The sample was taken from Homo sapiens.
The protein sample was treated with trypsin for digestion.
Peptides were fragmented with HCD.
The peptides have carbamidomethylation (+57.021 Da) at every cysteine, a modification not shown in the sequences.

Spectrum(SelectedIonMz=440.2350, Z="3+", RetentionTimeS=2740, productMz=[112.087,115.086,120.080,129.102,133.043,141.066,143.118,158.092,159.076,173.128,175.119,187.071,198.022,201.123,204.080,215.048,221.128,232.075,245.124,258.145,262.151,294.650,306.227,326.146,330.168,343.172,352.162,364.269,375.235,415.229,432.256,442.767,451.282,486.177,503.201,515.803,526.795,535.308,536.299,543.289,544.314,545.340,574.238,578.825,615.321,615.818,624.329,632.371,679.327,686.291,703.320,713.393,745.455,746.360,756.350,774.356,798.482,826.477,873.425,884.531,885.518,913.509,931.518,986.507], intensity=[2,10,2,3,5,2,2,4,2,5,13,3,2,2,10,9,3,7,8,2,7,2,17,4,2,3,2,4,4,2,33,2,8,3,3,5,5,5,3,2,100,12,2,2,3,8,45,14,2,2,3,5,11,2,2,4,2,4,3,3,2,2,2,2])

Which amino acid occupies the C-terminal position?
R, that is, arginine.

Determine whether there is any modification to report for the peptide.
No modification to report.

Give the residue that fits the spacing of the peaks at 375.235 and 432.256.
The observed gap, 57.021, agrees with the residue mass of glycine (G), 57.021.

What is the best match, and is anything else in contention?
{"ACGERLSLGLSR": "99%"}

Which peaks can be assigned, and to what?
y1 = 175.119; y2 = 262.151; y3 = 375.235; y4 = 432.256; y5 = 545.340; y6 = 632.371; y7 = 745.455; y8 2+ = 451.282; y9 2+ = 515.803; y10 2+ = 544.314; y11 2+ = 624.329; b2 = 232.075; b5 = 574.238; b7 = 774.356; y1-NH3 = 158.092; y2-NH3 = 245.124; y4-NH3 = 415.229; y8-NH3 = 884.531; y8-NH3 2+ = 442.767; y10-H2O 2+ = 535.308; y11-H2O 2+ = 615.321; y11-NH3 2+ = 615.818; b7-H2O = 756.350; a2 = 204.080; a7 = 746.360; internal-GE-CO = 159.076; internal-LS-CO = 173.128; internal-GE = 187.071; internal-LS = 201.123; internal-SLG = 258.145; internal-GER = 343.172; internal-CGER = 503.201; imm. R-NH3 = 112.087; imm. C(cam) = 133.043

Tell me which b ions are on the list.
b2, b5 and b7.